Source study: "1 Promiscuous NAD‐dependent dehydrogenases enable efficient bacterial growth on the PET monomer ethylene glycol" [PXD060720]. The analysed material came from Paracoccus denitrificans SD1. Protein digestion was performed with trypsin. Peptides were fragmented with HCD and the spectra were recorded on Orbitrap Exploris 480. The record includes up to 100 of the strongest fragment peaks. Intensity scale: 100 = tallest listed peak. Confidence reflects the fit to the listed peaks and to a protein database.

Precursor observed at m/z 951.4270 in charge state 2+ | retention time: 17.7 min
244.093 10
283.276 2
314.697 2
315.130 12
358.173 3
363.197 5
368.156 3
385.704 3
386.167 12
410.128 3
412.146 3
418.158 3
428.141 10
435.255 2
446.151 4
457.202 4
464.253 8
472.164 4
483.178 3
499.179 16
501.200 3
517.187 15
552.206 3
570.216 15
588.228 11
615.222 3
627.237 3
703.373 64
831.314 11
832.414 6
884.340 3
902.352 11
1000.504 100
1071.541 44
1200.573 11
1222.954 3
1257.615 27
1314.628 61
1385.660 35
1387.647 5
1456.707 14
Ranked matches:
- SDN[+0.9840]GAAAGGEAPAEPAATTSR, 90%
Modifications: deamidation on N3
Chemical formula: C75H120N24O34
Monoisotopic mass: 1900.8399 Da
Mass error: -0.2 ppm
Share of listed intensity explained: 89%
Source protein: Probable cytosol aminopeptidase (pepA, A1B0H0)
Protein positions: 139-159
Organism: Paracoccus denitrificans
Order taken from the database: S1-A5, P12-A13, P15-A17, T19-R21
Peak identities: 244.093 (N[+0.9840]GA internal), 315.130 (N[+0.9840]GAA internal), 363.197 (y(3)), 418.158 (a(5)), 428.141 (b(5)-H2O), 446.151 (b(5)), 464.253 (y(4)), 499.179 (b(6)-H2O), 517.187 (b(6)), 570.216 (b(7)-H2O), 588.228 (b(7)), 627.237 (b(8)-H2O), 703.373 (y(7)), 831.314 (b(10)), 832.414 (y(8)), 884.340 (b(11)-H2O), 902.352 (b(11)), 1000.504 (y(10)), 1071.541 (y(11)), 1200.573 (y(12)), 1257.615 (y(13)), 1314.628 (y(14)), 1385.660 (y(15)), 1456.707 (y(16))